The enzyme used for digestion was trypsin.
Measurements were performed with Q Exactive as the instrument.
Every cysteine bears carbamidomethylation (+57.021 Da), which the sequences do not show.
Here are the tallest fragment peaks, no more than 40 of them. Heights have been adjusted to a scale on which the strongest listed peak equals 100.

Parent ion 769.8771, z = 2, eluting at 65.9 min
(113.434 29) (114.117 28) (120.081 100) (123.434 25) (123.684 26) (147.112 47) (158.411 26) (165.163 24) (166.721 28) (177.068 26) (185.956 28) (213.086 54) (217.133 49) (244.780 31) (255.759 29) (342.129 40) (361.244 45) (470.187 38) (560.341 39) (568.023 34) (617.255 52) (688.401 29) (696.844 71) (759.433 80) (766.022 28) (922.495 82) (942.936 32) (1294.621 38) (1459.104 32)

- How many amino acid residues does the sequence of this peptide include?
  14 residues.

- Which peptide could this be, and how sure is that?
  FPDEQYAQAGATIK 99%

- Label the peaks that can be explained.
  120.08: F immonium
147.11: y1
213.09: internal PD
217.13: a2
342.13: internal PDE
361.24: y3
470.19: internal PDEQ
560.34: y6
617.26: b5
688.40: y7
759.43: y8
922.50: y9
1294.62: y12

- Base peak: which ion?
  m/z 120.081 is F immonium: the immonium ion of phenylalanine.

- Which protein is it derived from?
  NAD(P) transhydrogenase, mitochondrial (NNT, A0A671Y162), residues 102 to 115.

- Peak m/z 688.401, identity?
  The m/z 688.401 peak is y7, meaning the last 7 residues (QAGATIK), charge 1+.

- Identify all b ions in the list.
  b5.